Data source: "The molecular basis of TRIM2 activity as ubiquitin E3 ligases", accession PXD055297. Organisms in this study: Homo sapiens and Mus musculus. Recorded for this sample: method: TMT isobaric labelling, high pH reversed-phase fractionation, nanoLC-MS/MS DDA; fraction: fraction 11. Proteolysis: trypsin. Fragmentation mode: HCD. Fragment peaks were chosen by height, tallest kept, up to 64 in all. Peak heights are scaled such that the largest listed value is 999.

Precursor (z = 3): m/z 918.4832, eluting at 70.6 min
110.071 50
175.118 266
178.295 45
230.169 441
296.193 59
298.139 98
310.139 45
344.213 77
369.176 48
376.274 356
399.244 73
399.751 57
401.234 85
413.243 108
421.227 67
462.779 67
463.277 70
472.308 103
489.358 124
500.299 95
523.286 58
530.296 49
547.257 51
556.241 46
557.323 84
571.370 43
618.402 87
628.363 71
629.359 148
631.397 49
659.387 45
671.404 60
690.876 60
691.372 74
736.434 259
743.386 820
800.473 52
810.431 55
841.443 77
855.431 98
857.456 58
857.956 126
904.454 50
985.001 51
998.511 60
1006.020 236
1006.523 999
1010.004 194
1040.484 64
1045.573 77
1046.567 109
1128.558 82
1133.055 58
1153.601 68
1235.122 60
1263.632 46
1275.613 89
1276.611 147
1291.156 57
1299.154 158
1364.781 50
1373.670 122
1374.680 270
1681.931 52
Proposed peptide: (tmt)-GGGVGADPAEALRPAC(cam)PPDYTLALR [high, 99%]
Formula: C117[13C]4H194N33[15N]O37S | Calculated mass: 2752.4169 Da | Share of listed intensity explained: 39% | Bonds covered: 11 of 24 | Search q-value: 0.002 | Precursor neutral mass: 2752.428 Da | Order not fixed by the main ion series: G1-G2, P8-E10, A11-R13, P14-C16, P17-D19, Y20-L24
Assignments:
y1: 175.118
y6: 736.434
y9: 1045.573
y9++: 523.286
y15++: 857.456
y18++: 1006.020
b2: 344.213
b3: 401.234
b4: 500.299
b5: 557.323
b6: 628.363
b7: 743.386
b13++: 690.876
a4: 472.308
internal PAE: 298.139
internal PPD: 310.139
internal PAEA: 369.176
tag ion: 230.169
b13++ 13C: 691.372